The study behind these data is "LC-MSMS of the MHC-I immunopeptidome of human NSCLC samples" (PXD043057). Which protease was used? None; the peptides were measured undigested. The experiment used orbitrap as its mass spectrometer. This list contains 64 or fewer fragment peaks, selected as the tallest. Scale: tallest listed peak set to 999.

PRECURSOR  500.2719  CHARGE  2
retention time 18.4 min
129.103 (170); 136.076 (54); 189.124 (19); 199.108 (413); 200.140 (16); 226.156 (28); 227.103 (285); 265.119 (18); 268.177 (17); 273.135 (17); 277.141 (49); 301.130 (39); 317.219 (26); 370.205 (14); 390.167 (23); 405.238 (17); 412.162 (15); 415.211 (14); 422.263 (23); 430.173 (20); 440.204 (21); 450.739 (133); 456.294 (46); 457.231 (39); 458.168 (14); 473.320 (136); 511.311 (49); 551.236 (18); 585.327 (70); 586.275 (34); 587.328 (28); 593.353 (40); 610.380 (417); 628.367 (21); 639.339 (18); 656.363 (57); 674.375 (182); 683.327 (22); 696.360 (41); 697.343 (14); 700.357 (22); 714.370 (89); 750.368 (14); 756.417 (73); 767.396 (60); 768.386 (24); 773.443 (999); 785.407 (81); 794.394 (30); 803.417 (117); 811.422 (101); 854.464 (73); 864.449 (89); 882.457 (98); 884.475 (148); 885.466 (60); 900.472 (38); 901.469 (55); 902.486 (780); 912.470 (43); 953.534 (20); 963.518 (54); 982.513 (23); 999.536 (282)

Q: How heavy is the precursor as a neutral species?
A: 998.529 Da, the result of (m/z minus 1.00728) times 2.

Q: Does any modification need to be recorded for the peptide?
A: Nope.

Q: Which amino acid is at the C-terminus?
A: Valine, written V.

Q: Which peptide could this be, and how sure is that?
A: PEYHRKAV
Estimated probability: 0.99

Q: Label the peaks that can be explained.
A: y2 (189.124), y3 (317.219), y4 (473.320), y5 (610.380), y6 (773.443), y7 (902.486), b2 (227.103), b3 (390.167), b5 (683.327), b6 (811.422), b7 (882.457), y4-17 (456.294), y5-17 (593.353), y6-17 (756.417), y7-18 (884.475), y7-17 (885.466), b6-17 (794.394), b7-18 (864.449), a2 (199.108), a7 (854.464), p (999.536), int(KA) (200.140), int(YH-28) (273.135), int(YH) (301.130), int(EYH-18) (412.162), int(HRK) (422.263), int(EYH) (430.173), int(YHR) (457.231), int(YHRK) (585.327), int(EYHR) (586.275), imm. Y (136.076)

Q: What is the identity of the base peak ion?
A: The ion y6 accounts for m/z 773.443: the last 6 residues (YHRKAV), charge 1+.

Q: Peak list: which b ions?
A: b2, b3, b5, b6 and b7.

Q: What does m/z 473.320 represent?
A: The peak at m/z 473.320 is assigned to y4, which represents the last 4 residues (RKAV), charge 1+.